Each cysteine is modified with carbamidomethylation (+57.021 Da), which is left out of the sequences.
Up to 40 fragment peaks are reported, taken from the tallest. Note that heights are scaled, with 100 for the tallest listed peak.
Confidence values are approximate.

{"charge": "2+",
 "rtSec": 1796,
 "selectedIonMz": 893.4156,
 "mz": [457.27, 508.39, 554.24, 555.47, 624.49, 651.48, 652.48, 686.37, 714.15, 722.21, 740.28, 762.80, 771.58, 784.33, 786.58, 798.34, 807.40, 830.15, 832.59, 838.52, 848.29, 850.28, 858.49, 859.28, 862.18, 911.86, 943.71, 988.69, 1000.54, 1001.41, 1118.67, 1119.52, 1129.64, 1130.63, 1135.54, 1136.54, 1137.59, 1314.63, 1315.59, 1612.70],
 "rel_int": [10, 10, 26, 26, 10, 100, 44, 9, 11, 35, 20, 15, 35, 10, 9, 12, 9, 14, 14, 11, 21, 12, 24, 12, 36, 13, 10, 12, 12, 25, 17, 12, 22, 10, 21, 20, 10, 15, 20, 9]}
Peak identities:
* 457.27 = y(4)+
* 554.24 = y(5)+
* 651.48 = y(6)+
* 798.34 = y(7)+
* 1000.54 = y(9)+
* 1129.64 = y(10)+
* 1314.63 = y(12)+
* 722.21 = y(13)++
* 771.58 = y(14)++
* 786.58 = b(7)+
* 988.69 = b(9)+
* 1135.54 = b(10)+
* 652.48 = y(6)+ 13C
* 1130.63 = y(10)+ 13C
Putative peptide: MIVQGQESDM[+15.9949]PPPGQR - secure
PTMs: oxidation on M10; Molecular formula: C73H120N22O26S2; Intensity explained: 48%; Organism: Trypanosoma cruzi; Observed mass: 1784.817 Da; Order taken from the database: M1-I2, G5-Q6, S8-D9, P13-R16

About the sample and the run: In terms of species, the sample is from Trypanosoma cruzi Dm28c. Conditions of this sample: strain: Dm28c; genotype: wild type. Proteins were proteolysed with trypsin. Instrument of acquisition: LTQ Orbitrap XL ETD. Fragments were measured at unit resolution, so match them within 0.5 m/z.